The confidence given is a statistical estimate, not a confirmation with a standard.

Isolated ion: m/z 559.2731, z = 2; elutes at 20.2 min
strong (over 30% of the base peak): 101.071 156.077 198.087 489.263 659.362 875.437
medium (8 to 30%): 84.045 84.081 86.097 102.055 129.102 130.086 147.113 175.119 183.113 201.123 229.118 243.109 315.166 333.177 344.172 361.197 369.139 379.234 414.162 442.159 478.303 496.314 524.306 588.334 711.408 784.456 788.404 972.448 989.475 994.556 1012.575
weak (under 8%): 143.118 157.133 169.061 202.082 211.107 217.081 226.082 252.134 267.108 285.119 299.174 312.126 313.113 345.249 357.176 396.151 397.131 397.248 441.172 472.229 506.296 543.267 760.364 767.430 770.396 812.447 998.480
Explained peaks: 175.119 -> y1 +R, 361.197 -> y2 +W, 659.362 -> y5 +VAQ, 788.404 -> y6 +E, 875.437 -> y7 +S, 989.475 -> y8 +N, 243.109 -> b2 +[Carbamidomethyl]-AN, 344.172 -> y2-NH3, 472.229 -> y3-NH3, 543.267 -> y4-NH3, 770.396 -> y6-H2O, 972.448 -> y8-NH3, 226.082 -> b2-NH3, 313.113 -> b3-NH3, 441.172 -> b4-H2O, 442.159 -> b4-NH3, 101.071 -> a1, 201.123 -> int(EV-CO), 202.082 -> int(NS), 211.107 -> int(EV-H2O), 217.081 -> int(SE), 229.118 -> int(EV), 299.174 -> int(VAQ), 84.045 -> imm E-H2O, 102.055 -> imm E
Top candidate: [Carbamidomethyl]-ANSEVAQWR (confidence 0.85)
Modifications: carbamidomethylation on the N-terminus
Calculated mass: 1116.5312 Da
Precursor error: +0.4 ppm
Share of listed intensity explained: 48%
Bond coverage: 6 of 8
Order not shown by the fragments: V5-Q7

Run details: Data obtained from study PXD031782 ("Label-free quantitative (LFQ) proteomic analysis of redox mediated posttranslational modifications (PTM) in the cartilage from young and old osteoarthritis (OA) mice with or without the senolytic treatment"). The sample originates from Mus musculus. Sample details: strain: C57BL/6; material: knee joint cartilage; health: osteoarthritis (anterior cruciate ligament transection). Protease: trypsin. The mass spectrometer used for acquisition was Q Exactive HF.